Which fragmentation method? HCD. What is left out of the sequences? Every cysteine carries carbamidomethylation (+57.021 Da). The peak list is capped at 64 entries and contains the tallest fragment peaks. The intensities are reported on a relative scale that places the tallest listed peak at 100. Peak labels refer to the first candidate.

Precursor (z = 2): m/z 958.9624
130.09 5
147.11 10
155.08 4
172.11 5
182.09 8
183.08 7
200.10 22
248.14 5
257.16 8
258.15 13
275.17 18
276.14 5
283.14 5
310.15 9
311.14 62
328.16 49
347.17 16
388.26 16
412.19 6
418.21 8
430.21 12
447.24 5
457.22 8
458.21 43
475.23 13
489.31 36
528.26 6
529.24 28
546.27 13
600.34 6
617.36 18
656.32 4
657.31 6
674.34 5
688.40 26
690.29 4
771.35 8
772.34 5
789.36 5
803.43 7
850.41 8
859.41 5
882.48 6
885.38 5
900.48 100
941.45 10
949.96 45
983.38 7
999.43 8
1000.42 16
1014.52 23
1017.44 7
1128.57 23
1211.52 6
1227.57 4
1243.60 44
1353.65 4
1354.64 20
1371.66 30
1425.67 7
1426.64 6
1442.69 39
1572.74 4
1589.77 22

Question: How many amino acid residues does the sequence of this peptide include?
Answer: 17 residues.

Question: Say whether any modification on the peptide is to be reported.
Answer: No, none.

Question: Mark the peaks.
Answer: 130.09 (y1-NH3); 147.11 (y1); 172.11 (a2); 182.09 (b2-H2O); 183.08 (b2-NH3); 200.10 (b2); 248.14 (int QF-CO); 257.16 (y2-H2O); 258.15 (y2-NH3); 275.17 (y2); 276.14 (int QF); 310.15 (b3-H2O); 311.14 (b3-NH3); 328.16 (b3); 347.17 (int AQF); 388.26 (y3); 412.19 (int PDAQ); 418.21 (int AQFA); 447.24 (a4); 457.22 (b4-H2O); 458.21 (b4-NH3); 475.23 (b4); 489.31 (y4); 528.26 (b5-H2O); 529.24 (b5-NH3); 546.27 (b5); 600.34 (y5-NH3); 617.36 (y5); 656.32 (b6-H2O); 688.40 (y6); 771.35 (b7-H2O); 789.36 (b7); 803.43 (y7); 850.41 (y15-H2O²⁺); 859.41 (y15²⁺); 882.48 (y8-H2O); 885.38 (b8-H2O); 900.48 (y8); 949.96 (p-H2O²⁺); 999.43 (b9-H2O); 1000.42 (b9-NH3); 1014.52 (y9); 1017.44 (b9); 1128.57 (y10); 1211.52 (b11-H2O); 1243.60 (y11); 1353.65 (y12-H2O); 1354.64 (y12-NH3); 1371.66 (y12); 1425.67 (y13-NH3); 1442.69 (y13); 1572.74 (y14-NH3); 1589.77 (y14)

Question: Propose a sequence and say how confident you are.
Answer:
* QAQFAQDNNPDAQTLQK - 0.99

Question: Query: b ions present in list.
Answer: b2, b3, b4, b5, b7 and b9.

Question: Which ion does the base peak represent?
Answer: The m/z 900.48 peak is y8, meaning the last 8 residues (PDAQTLQK), charge 1+.

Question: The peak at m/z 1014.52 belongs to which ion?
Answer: The identity of the m/z 1014.52 peak is y9: the last 9 residues (NPDAQTLQK), charge 1+.